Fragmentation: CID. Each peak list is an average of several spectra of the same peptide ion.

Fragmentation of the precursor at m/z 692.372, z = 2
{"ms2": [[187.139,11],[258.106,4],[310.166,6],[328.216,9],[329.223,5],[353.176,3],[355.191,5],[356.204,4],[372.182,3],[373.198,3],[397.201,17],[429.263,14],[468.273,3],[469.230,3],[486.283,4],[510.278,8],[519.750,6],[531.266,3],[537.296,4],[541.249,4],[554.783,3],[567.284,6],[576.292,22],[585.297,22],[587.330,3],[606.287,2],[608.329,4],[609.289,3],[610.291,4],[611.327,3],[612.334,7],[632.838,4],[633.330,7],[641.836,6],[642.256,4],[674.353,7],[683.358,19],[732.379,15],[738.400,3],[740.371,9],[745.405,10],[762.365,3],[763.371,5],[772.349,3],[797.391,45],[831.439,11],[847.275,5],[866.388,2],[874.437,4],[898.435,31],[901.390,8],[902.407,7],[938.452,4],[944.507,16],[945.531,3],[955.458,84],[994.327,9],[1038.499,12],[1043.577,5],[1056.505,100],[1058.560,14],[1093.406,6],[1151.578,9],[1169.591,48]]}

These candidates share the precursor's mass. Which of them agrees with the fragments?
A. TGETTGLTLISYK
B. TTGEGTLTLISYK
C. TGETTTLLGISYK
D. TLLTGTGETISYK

Answer D: TLLTGTGETISYK.

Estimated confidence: 99%
Labelled peaks:
a2: 187.14
y2: 310.17
b3: 328.22
b3 M+1: 329.22
LTGT internal: 373.20
y3: 397.20
b4: 429.26
b5-H2O: 468.27
y9-H2O(2+): 469.23
b5: 486.28
y4: 510.28
y10-H2O(2+): 519.75
y11-H2O(2+): 576.29
y11(2+): 585.30
b6: 587.33
y5: 611.33
y12-H2O(2+): 632.84
y12-NH3(2+): 633.33
y12(2+): 641.84
prec-H2O(2+): 683.36
y6: 740.37
y7: 797.39
b9: 874.44
y8: 898.44
y9: 955.46
y10-H2O: 1038.50
y10: 1056.51
y11-H2O: 1151.58
y11: 1169.59